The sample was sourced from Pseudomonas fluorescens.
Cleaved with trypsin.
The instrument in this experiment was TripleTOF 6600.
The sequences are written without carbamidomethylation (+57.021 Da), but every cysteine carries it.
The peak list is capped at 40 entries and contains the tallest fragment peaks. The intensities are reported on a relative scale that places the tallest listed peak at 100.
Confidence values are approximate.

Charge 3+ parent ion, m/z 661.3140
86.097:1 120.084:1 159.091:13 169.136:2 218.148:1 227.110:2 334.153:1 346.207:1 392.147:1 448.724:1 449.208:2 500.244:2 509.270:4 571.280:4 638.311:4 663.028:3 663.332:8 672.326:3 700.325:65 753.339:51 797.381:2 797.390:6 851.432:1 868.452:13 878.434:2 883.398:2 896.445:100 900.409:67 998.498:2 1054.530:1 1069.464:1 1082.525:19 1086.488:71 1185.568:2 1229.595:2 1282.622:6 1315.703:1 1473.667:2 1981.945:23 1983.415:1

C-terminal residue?
Lysine, K.

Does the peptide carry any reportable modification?
No, there is none to report.

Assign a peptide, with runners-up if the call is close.
LRDDAEPVWFDEYQAK, probability 0.99

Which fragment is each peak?
86.097 is Imm-L/I; 159.091 is Imm-W; 218.148 is y2; 334.153 is int(WF); 346.207 is y3; 392.147 is int(FDE); 448.724 is b8++; 500.244 is b4; 509.270 is y4; 571.280 is b5; 638.311 is y5; 672.326 is a6; 700.325 is b6; 753.339 is y6; 797.381 is b7; 868.452 is a8; 878.434 is b8-H2O; 896.445 is b8; 900.409 is y7; 1054.530 is a9; 1069.464 is y8-NH3; 1082.525 is b9; 1086.488 is y8; 1185.568 is y9; 1229.595 is b10; 1282.622 is y10; 1473.667 is b12

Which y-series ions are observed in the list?
y2, y3, y4, y5, y6, y7, y8, y9 and y10.